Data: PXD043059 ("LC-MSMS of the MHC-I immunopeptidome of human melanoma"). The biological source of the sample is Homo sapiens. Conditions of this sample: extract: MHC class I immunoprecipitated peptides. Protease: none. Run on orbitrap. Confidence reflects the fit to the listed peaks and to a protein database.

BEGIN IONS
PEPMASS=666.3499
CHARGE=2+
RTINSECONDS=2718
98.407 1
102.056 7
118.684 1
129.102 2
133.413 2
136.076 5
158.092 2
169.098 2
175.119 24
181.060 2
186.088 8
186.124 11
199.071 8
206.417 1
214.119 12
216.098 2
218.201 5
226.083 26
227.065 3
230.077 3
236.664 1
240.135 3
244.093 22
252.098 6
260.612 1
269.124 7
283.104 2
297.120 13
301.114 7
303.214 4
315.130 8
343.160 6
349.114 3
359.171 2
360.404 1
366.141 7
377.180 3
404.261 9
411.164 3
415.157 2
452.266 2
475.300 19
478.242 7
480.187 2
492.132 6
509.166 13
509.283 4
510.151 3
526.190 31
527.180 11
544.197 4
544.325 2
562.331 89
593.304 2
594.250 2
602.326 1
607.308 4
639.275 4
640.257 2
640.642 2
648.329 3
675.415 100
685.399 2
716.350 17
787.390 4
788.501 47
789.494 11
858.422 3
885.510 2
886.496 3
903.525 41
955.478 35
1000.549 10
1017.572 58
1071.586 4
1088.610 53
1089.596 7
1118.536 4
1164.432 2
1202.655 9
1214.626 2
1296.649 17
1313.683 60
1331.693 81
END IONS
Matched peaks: y(1) at 175.119, y(2) at 303.214, y(3) at 404.261, y(4) at 475.300, y(5) at 562.331, y(6) at 675.415, y(7) at 788.501, y(8) at 903.525, y(8)++ at 452.266, y(9) at 1017.572, y(9)++ at 509.283, y(10) at 1088.610, y(11) at 1202.655, b(2) at 244.093, b(3) at 315.130, b(5) at 544.197, y(1)-NH3 at 158.092, y(5)-H2O at 544.325, y(8)-H2O at 885.510, y(8)-NH3 at 886.496, y(9)-NH3 at 1000.549, y(10)-NH3 at 1071.586, b(2)-H2O at 226.083, b(2)-NH3 at 227.065, b(3)-H2O at 297.120, b(4)-H2O at 411.164, b(5)-H2O at 526.190, b(5)-NH3 at 527.180, b(6)-H2O at 639.275, b(6)-NH3 at 640.257, a(1) at 102.056, a(2) at 216.098, precursor at 1331.693, int NA at 186.088, int ND at 230.077, int AND at 301.114, int NDL at 343.160, int NAND at 415.157
Rank 1: ENANDLLSATKR
ID confidence: near certain
Modifications: none
Calculated mass: 1330.6841 Da
Share of listed intensity explained: 71%
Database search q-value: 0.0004
From protein: Nucleoprotein TPR (TPR, P12270)
Precursor neutral mass: 1330.685 Da
Order taken from the database: none